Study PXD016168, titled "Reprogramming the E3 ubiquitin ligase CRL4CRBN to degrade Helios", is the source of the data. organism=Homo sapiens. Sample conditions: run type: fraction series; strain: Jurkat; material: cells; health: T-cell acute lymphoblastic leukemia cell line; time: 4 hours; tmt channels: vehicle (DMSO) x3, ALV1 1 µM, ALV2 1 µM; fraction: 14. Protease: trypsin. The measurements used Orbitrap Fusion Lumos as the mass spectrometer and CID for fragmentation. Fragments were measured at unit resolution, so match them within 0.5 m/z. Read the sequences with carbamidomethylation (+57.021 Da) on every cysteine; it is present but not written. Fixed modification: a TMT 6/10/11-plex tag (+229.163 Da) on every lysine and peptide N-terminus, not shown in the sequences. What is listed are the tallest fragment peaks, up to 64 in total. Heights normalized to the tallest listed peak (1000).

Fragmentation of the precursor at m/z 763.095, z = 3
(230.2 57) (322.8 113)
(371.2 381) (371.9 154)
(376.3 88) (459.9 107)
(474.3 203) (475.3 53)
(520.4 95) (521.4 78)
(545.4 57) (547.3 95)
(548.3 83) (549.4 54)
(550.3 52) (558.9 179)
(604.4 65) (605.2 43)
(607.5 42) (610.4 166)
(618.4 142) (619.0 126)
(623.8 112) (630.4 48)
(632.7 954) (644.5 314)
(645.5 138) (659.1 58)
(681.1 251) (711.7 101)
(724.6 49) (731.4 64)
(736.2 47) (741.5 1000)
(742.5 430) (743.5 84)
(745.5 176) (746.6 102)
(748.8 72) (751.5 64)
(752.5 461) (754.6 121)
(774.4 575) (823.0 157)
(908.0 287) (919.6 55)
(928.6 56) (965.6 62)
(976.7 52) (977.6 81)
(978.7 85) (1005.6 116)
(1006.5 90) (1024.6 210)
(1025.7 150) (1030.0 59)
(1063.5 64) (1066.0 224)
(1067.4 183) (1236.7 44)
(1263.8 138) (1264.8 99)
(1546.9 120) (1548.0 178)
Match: EDSKPTFPWPPGNK
Confidence: confident
Modifications: only the fixed ones
Molecular formula: C98[13C]12H166N21[15N]3O28
Intensity explained: 55%
Cleavages seen: 9 of 13
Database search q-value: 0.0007
Taxon: Homo sapiens
Neutral mass: 2286.263 Da
Marked peaks: {"y4^2+": 322.8, "y5^2+": 371.2, "y1": 376.3, "b4^2+": 459.9, "b2": 474.3, "b2 isotope": 475.3, "y3": 547.3, "b6^2+": 558.9, "b7^2+": 632.7, "y4": 644.5, "y4 isotope": 645.5, "b8^2+": 681.1, "y5": 741.5, "y5 isotope": 742.5, "b9^2+": 774.4, "y7": 1024.6, "y7 isotope": 1025.7, "b7": 1263.8, "b7 isotope": 1264.8, "b9": 1546.9}